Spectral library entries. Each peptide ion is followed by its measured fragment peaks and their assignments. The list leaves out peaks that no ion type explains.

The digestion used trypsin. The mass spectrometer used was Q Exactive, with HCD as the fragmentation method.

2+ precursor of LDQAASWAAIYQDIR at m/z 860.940
101.071	405 <imm Q>
136.076	326 <imm Y>
159.092	73 <imm W>
175.119	224 <y1>
200.103	108 <int. QA>
201.123	97 <a2>
229.118	158 <b2>
244.093	179 <int. DQ>
271.140	79 <int. QAA>
288.203	676 <y2>
315.130	251 <int. DQA>
357.177	434 <b3>
386.165	185 <int. DQAA>
403.232	96 <y3>
428.215	193 <b4>
499.253	135 <b5>
531.292	126 <y4>
568.275	85 <b6-H2O>
586.285	65 <b6>
694.353	562 <y5>
737.883	79 <y13-H2O^2>
754.349	70 <b7-H2O>
807.439	370 <y6>
825.383	83 <b8-H2O>
843.398	78 <b8>
878.474	734 <y7>
949.511	999 <y8>
1118.567	64 <y9-NH3>
1135.591	610 <y9>
1222.624	955 <y10>
1293.664	592 <y11>
1364.700	280 <y12>
Assignment confidence: 99%

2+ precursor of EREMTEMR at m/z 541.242
102.056	99 <a1>
104.053	91 <imm M>
112.087	85 <imm R-NH3>
158.093	149 <y1-NH3>
175.120	486 <y1>
231.097	58 <int. TE>
269.126	159 <b2-NH3>
286.150	82 <b2>
289.134	116 <y2-NH3>
306.160	999 <y2>
380.157	63 <b6-NH3^2>
415.190	63 <b3>
435.204	115 <y3>
468.208	100 <y7-NH3^2>
476.722	566 <y7^2>
519.227	63 <y4-NH3>
532.237	678 <parent-H2O^2>
536.251	200 <y4>
546.233	31 <b4>
647.287	132 <b5>
667.290	196 <y5>
748.333	173 <a6>
758.306	112 <b6-H2O>
776.325	796 <b6>
778.317	64 <y6-H2O>
796.337	312 <y6>
879.368	31 <a7>
907.360	142 <b7>
Assignment confidence: 99%

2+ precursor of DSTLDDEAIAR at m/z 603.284
102.055	77 <imm E>
175.072	120 <a2>
175.119	218 <y1>
185.056	104 <b2-H2O>
203.066	116 <b2>
246.155	98 <y2>
286.104	437 <b3-H2O>
304.113	76 <b3>
344.148	55 <int. LDD>
359.239	85 <y3>
399.192	53 <b4-H2O>
430.277	145 <y4>
493.256	68 <y9-H2O^2>
559.324	203 <y5>
674.350	322 <y6>
789.376	999 <y7>
902.459	442 <y8>
1003.505	139 <y9>
Assignment confidence: 99%

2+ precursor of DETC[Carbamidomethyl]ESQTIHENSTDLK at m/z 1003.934
129.103	266 <y1-H2O>
147.113	451 <y1>
217.081	113 <a2>
245.077	262 <b2>
260.198	744 <y2>
328.115	76 <b3-H2O>
345.142	88 <int. ESQ>
346.125	124 <b3>
391.130	123 <int. ETC[Carbamidomethyl]>
488.141	66 <b4-H2O>
506.152	80 <b4>
563.301	113 <y5>
677.350	149 <y6>
806.388	384 <y7>
831.371	106 <y14^2>
881.895	141 <y15^2>
933.329	141 <b8-H2O>
943.450	999 <y8>
994.924	100 <parent-H2O^2>
995.427	411 <parent-NH3^2>
1056.525	237 <y9>
1157.569	366 <y10>
1201.480	91 <b10>
1268.626	80 <y11-NH3>
1285.641	113 <y11>
1372.653	333 <y12>
1747.649	359 <b15>
Assignment confidence: 99%